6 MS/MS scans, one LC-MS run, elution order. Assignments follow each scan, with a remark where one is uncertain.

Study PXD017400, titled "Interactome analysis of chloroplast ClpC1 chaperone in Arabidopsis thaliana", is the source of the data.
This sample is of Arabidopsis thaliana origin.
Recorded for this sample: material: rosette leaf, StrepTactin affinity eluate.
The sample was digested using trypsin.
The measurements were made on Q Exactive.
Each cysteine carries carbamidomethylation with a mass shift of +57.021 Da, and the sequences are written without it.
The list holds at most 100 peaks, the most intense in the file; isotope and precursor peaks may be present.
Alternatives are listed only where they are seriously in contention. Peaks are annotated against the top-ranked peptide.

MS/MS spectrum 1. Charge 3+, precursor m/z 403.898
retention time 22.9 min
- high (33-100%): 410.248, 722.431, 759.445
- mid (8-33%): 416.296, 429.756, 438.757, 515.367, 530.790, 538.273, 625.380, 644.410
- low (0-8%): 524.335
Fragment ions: 410.248 y7++, 429.756 y8-H2O++, 438.757 y8++, 524.335 y4, 625.380 y5, 722.431 y6
Possible peptides:
- AYVGPPTLHVR - 99%
Mods: none | Backbone bonds with an ion: 5 of 10 | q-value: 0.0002

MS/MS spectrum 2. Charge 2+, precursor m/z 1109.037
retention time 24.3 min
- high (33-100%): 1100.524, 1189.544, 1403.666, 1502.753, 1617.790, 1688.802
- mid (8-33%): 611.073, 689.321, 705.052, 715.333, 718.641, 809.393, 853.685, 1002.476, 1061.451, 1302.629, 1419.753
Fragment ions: 689.321 y5, 715.333 b7, 809.393 y13++, 1002.476 y17++, 1061.451 y8, 1100.524 prec-NH3++, 1189.544 y9, 1302.629 y10, 1403.666 y11, 1502.753 y12, 1617.790 y13, 1688.802 y14
Possible peptides:
- NVSEVADVTLKQEDEQQER - 99%
Mods: none | Backbone bonds with an ion: 9 of 18 | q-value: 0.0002

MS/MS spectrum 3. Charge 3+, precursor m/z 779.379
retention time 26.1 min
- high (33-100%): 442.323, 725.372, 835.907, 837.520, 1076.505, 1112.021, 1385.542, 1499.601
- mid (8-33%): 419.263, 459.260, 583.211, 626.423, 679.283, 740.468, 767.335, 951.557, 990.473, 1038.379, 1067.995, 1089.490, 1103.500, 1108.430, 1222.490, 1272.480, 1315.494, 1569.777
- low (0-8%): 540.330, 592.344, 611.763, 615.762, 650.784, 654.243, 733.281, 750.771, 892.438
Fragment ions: 419.263 y8++, 592.344 internal-PNALPV, 611.763 b12++, 626.423 y6, 733.281 internal-PDENYN, 740.468 y7, 767.335 b8, 837.520 y8, 951.557 y9, 990.473 y18++, 1067.995 y20-NH3++, 1076.505 y20++, 1103.500 y21-NH3++, 1112.021 y21++, 1222.490 b12, 1385.542 b13, 1499.601 b14, 1569.777 y14
Possible peptides:
- IAGDTGDHPDENYNPNALPVVK - 90%
Mods: none | Backbone bonds with an ion: 9 of 21 | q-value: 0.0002

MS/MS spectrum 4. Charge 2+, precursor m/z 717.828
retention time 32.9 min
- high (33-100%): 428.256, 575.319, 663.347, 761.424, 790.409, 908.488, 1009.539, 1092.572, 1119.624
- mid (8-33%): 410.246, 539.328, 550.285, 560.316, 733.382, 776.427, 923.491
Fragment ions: 410.246 y4-H2O, 428.256 y4, 575.319 y5, 761.424 y7, 908.488 y8, 1009.539 y9, 1092.572 y10-CH4SO
Possible peptides:
- M(ox)MM(ox)TFSVFPSPK - 50%
- MM(ox)M(ox)TFSVFPSPK - 25%
- M(ox)M(ox)MTFSVFPSPK - 15%
The peaks do not settle the modification site.

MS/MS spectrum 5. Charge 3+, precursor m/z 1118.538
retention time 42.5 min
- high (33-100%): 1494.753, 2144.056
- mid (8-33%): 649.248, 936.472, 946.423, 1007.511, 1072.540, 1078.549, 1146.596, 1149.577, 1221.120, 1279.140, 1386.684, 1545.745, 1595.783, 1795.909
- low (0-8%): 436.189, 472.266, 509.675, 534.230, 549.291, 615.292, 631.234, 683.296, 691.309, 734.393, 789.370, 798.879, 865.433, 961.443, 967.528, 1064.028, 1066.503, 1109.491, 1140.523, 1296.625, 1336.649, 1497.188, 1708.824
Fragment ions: 649.248 internal-PGYTDD, 683.296 b6, 734.393 y6, 865.433 y7, 936.472 y8, 1007.511 y9, 1064.028 y20-NH3++, 1072.540 y20++, 1078.549 y10, 1149.577 y11, 1221.120 y23++, 1386.684 y26++, 1494.753 y14, 1595.783 y15, 1795.909 y17, 2144.056 y20
Possible peptides:
- TYPGYTDDPTVPNHSLTPTFAAAAMFINNAR - 90%
Mods: none | Backbone bonds with an ion: 13 of 30 | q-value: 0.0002

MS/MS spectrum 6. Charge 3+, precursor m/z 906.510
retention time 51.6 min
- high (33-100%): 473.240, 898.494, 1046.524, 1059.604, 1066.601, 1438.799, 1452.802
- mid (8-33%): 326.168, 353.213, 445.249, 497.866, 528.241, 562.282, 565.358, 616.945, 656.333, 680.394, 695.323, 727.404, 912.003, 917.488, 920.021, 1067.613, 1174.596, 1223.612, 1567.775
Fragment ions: 326.168 b3, 473.240 b4, 727.404 y7-NH3, 898.494 y9, 1066.601 y21++, 1452.802 y14
Possible peptides:
- (pyro)-QTIFLPVVGLVDPDTLKPGDLVGVNK - 60%
- other - 40%